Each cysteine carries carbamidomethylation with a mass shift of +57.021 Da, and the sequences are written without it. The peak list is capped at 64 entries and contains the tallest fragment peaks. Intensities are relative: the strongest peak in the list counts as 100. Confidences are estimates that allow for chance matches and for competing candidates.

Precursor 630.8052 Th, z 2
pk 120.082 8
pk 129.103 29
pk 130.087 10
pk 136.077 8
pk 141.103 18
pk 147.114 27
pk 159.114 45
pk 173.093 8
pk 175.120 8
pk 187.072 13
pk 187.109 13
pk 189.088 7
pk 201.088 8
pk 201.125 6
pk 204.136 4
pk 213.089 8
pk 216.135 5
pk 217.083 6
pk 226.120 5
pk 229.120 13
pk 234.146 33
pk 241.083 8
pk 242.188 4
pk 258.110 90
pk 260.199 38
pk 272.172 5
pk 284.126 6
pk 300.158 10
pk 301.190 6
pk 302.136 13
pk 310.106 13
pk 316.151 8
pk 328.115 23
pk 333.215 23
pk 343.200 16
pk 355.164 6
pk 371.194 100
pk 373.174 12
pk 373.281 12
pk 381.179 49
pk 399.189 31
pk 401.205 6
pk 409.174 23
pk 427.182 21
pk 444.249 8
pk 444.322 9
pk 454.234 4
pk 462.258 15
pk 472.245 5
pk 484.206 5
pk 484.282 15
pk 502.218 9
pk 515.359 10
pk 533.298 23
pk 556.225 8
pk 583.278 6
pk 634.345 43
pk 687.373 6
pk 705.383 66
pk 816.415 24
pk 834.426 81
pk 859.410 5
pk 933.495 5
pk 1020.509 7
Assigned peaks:
* 147.11 = y1
* 234.15 = y2
* 333.22 = y3
* 462.26 = y4
* 533.30 = y5
* 634.35 = y6
* 705.38 = y7
* 834.43 = y8
* 933.50 = y9
* 241.08 = b2
* 328.12 = b3
* 427.18 = b4
* 556.23 = b5
* 129.10 = y1-H2O
* 130.09 = y1-NH3
* 216.14 = y2-H2O
* 444.25 = y4-H2O
* 687.37 = y7-H2O
* 816.42 = y8-H2O
* 310.11 = b3-H2O
* 409.17 = b4-H2O
* 213.09 = a2
* 399.19 = a4
* 159.11 = SV-CO internal
* 173.09 = AT internal
* 187.11 = SV internal
* 189.09 = ES-CO internal
* 201.09 = EA internal
* 201.13 = VE-CO internal
* 217.08 = ES internal
* 229.12 = VE internal
* 284.13 = EAT-H2O internal
* 300.16 = VEA internal
* 302.14 = EAT internal
* 316.15 = ESV internal
* 373.17 = EATA internal
* 401.21 = VEAT internal
Putative peptide: [Gln->pyro-Glu]-QESVEATAEVSK - 99%
Theoretical neutral mass: 1259.5881 Da | Precursor mass error: +6.1 ppm | Explained intensity: 60% | Cleavages seen: 10 of 11 | Order not shown by the fragments: Q1-E2

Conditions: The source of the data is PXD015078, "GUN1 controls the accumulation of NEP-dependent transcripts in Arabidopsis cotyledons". The sample derives from Arabidopsis thaliana. Sample conditions: strain: Col-0; genotype: wild type; material: seedlings (cotyledons); treatment: lincomycin; time: 6 days after sowing; extract: soluble protein fraction. The peptides come from proteins digested with trypsin. Run on Q Exactive.